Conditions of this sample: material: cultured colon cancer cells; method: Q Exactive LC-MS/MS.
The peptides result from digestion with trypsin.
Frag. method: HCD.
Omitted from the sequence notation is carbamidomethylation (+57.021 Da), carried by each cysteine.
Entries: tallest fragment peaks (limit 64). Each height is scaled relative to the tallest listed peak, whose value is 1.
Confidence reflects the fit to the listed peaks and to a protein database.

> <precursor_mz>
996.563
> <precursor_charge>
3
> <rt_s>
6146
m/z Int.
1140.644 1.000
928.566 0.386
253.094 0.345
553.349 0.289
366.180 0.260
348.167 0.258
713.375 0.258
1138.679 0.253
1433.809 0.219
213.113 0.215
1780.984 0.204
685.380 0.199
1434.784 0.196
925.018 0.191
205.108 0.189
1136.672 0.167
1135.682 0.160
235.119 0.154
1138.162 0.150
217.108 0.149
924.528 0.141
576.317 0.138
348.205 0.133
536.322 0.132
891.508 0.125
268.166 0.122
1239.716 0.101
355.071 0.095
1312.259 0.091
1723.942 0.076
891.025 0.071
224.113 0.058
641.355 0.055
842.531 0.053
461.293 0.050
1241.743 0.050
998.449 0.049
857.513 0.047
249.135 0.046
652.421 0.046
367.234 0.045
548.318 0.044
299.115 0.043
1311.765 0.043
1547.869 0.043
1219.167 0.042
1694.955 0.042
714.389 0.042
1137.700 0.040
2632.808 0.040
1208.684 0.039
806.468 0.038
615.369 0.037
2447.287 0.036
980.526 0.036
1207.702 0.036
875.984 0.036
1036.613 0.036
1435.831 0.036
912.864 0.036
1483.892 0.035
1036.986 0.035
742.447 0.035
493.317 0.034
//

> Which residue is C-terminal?
R, arginine.

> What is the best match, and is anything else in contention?
HDLPLHPAVVKPHLGHVPDYLVPPALR, 0.99

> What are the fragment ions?
- 1140.644: y10
- 928.566: y8
- 253.094: b2
- 553.349: y5
- 366.180: b3
- 348.167: b3-H2O
- 713.375: b6
- 1433.809: y13
- 1780.984: y16
- 685.380: a6
- 235.119: internal HP
- 1138.162: y21²⁺
- 924.528: b17²⁺
- 576.317: b5
- 348.205: internal PLH
- 536.322: y5-NH3
- 268.166: internal PAV
- 1239.716: y11
- 1312.259: y24²⁺ M+1
- 641.355: internal PHLGHV
- 461.293: internal LPLH
- 652.421: y6
- 367.234: internal PAVV
- 548.318: a5
- 1311.765: y24²⁺
- 806.468: b15²⁺
- 980.526: b9
- 1207.702: b11

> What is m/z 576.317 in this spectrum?
Ion: b5. m/z: 576.317. Corresponds to the first 5 residues (HDLPL), charge 1+.

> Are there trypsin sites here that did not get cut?
It has none.